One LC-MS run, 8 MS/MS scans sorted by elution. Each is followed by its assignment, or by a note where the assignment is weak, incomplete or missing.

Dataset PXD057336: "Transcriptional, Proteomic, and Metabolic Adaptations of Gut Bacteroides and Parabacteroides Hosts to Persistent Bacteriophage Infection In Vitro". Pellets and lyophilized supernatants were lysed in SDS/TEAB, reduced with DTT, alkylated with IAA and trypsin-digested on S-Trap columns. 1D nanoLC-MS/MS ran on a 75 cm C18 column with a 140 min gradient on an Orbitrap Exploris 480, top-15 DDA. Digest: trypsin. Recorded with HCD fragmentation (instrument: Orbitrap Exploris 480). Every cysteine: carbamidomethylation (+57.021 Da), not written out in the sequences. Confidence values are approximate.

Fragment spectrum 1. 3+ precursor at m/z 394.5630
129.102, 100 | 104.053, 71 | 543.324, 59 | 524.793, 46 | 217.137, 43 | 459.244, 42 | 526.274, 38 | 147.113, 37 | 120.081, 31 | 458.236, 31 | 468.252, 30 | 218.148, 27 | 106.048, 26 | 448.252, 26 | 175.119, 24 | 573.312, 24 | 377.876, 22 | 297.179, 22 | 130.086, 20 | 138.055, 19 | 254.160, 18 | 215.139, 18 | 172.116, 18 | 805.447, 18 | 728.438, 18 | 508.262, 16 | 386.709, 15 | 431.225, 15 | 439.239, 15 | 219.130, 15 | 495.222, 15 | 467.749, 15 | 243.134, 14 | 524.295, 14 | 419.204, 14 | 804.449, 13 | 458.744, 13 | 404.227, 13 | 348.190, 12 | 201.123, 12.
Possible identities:
- RPGQSLIT(-h2o)TAR	outside chance
- RPGQSLITT(-h2o)AR	outside chance
The fragments leave the site open.
Annotated peaks, assuming the first: 175.119 -> y1, 543.324 -> y5, 254.160 -> b2, 439.239 -> b4, 526.274 -> b5, 508.262 -> b5-H2O

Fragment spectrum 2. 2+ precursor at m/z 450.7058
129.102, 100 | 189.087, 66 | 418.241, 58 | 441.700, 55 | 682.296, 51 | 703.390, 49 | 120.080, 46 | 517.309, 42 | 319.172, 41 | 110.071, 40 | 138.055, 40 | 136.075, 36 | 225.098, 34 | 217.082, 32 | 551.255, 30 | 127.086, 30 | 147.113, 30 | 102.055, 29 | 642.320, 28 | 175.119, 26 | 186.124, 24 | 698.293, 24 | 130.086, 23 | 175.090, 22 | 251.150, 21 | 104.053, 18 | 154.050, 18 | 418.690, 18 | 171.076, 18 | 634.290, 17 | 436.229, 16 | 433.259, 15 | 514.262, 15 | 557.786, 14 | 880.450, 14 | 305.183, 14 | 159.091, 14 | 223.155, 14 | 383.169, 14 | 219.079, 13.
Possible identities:
- EEAEHASK	uncertain
Annotated peaks: 147.113 -> y1, 305.183 -> y3, 642.320 -> y6, 129.102 -> y1-H2O, 130.086 -> y1-NH3, 102.055 -> a1, 441.700 -> precursor-H2O++, 110.071 -> H immonium

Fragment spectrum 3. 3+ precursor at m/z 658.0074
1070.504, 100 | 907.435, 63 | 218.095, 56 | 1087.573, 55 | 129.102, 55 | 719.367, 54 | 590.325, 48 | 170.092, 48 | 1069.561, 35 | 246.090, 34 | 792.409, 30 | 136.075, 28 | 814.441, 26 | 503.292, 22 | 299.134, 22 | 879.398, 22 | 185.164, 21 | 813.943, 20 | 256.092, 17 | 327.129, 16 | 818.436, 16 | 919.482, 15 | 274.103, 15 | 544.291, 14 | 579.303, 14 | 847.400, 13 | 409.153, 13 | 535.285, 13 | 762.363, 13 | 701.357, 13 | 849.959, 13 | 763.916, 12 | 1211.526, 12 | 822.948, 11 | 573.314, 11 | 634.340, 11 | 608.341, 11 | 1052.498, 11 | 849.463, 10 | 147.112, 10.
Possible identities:
- GDTATN(-nh3)TLKPATVESGATVR	favoured
Annotated peaks: 503.292 -> y5, 590.325 -> y6, 719.367 -> y7, 818.436 -> y8, 919.482 -> y9, 1087.573 -> y11, 544.291 -> y11++, 608.341 -> y12++, 763.916 -> y15++, 814.441 -> y16++, 849.959 -> y17++, 274.103 -> b3, 701.357 -> y7-H2O, 1069.561 -> y11-H2O, 535.285 -> y11-H2O++, 256.092 -> b3-H2O, 327.129 -> b4-H2O

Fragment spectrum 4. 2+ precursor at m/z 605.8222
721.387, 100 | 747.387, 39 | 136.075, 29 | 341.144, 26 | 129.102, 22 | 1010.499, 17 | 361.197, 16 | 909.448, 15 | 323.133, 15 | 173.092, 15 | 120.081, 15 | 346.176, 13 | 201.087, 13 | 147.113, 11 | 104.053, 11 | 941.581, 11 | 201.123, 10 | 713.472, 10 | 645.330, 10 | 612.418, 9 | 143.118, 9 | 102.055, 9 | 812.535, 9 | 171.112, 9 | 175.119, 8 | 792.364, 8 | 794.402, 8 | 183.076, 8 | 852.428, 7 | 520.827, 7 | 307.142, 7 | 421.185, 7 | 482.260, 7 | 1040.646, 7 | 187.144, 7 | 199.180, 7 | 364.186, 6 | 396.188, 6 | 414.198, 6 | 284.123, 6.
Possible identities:
- LSYVPVTSSEK via the M+1 peak	favoured
Annotated peaks: 147.113 -> y1, 747.387 -> y7, 201.123 -> b2, 364.186 -> b3, 129.102 -> y1-H2O, 346.176 -> b3-H2O, 102.055 -> E immonium, 136.075 -> Y immonium

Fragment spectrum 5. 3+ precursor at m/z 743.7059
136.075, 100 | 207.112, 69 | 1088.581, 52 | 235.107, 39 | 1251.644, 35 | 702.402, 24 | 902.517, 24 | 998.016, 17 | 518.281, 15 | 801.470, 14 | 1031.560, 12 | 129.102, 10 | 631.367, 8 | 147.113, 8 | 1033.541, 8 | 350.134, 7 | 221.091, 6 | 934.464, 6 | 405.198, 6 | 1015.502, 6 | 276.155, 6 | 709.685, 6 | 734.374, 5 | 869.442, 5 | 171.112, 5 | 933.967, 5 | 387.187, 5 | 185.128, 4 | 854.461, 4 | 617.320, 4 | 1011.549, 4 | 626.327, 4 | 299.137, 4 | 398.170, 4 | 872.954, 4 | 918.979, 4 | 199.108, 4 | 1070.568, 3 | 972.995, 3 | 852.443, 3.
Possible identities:
- TPYETYLNGLDKQEIANMK via the M+1 peak	uncertain
Annotated peaks: 147.113 -> y1, 869.442 -> y15++, 933.967 -> y16++, 1015.502 -> y17++, 709.685 -> y18+++, 199.108 -> b2, 129.102 -> y1-H2O, 171.112 -> a2, 136.075 -> Y immonium, 934.464 -> y16++ M+1

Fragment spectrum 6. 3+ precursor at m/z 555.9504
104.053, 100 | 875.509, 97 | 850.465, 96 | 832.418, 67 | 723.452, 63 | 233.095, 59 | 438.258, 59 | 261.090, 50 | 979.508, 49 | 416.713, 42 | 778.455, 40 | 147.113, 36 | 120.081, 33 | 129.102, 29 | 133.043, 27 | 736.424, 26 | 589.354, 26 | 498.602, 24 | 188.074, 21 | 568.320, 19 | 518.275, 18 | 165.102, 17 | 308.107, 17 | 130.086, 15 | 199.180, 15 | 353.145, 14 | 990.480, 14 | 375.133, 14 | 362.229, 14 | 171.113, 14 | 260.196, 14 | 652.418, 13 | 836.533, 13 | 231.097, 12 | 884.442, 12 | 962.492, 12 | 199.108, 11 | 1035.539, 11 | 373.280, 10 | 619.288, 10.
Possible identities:
- N(deam)GPTLFCPPIGHVQK	probable
Modifications: deamidation on N1
Intensity explained: 35%
Backbone bonds with an ion: 6 of 14
Annotated peaks: 147.113 -> y1, 568.320 -> y5, 778.455 -> y7, 875.509 -> y8, 438.258 -> y8++, 1035.539 -> y9, 518.275 -> y9++, 498.602 -> y13+++, 129.102 -> y1-H2O, 130.086 -> y1-NH3, 353.145 -> b4-H2O, 619.288 -> PTLFC internal, 120.081 -> F immonium, 133.043 -> C(cam) immonium

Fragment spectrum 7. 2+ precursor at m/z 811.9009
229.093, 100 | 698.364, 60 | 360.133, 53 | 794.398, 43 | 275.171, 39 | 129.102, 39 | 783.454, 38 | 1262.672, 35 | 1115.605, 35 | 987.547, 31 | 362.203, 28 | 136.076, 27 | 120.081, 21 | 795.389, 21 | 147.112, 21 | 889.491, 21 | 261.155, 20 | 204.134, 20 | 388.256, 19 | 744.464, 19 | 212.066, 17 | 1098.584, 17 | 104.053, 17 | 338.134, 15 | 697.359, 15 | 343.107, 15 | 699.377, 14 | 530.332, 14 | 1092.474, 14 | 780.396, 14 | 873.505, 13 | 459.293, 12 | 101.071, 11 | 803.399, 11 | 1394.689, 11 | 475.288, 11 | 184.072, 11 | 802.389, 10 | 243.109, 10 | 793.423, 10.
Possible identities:
- NNMFQNETLAAIAGK via the M+1 peak	secure
Modifications: none
Intensity explained: 63%
Backbone bonds with an ion: 12 of 14
Annotated peaks: 147.112 -> y1, 204.134 -> y2, 275.171 -> y3, 388.256 -> y4, 459.293 -> y5, 530.332 -> y6, 744.464 -> y8, 873.505 -> y9, 987.547 -> y10, 1115.605 -> y11, 1262.672 -> y12, 697.359 -> y13++, 229.093 -> b2, 360.133 -> b3, 1092.474 -> b9, 129.102 -> y1-H2O, 1098.584 -> y11-NH3, 212.066 -> b2-NH3, 343.107 -> b3-NH3, 802.389 -> precursor-H2O++, 243.109 -> QN internal, 101.071 -> Q immonium, 104.053 -> M immonium, 120.081 -> F immonium

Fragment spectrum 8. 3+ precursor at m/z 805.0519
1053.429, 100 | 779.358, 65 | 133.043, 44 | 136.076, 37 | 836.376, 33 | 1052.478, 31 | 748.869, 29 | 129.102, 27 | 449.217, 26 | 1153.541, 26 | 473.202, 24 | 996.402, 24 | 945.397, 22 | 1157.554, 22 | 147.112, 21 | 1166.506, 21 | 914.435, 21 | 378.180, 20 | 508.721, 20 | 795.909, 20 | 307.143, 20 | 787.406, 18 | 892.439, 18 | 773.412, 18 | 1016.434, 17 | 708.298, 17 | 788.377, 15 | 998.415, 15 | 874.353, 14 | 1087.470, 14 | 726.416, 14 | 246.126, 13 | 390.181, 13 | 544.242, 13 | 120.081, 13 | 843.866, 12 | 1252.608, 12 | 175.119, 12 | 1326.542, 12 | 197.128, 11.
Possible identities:
- AGATVVNIPDTTGYCLPDEYGAK via the M+1 peak	uncertain
Annotated peaks: 147.112 -> y1, 779.358 -> y7, 390.181 -> y7++, 892.439 -> y8, 1052.478 -> y9, 843.866 -> y15++, 726.416 -> b8, 129.102 -> y1-H2O, 133.043 -> C(cam) immonium, 136.076 -> Y immonium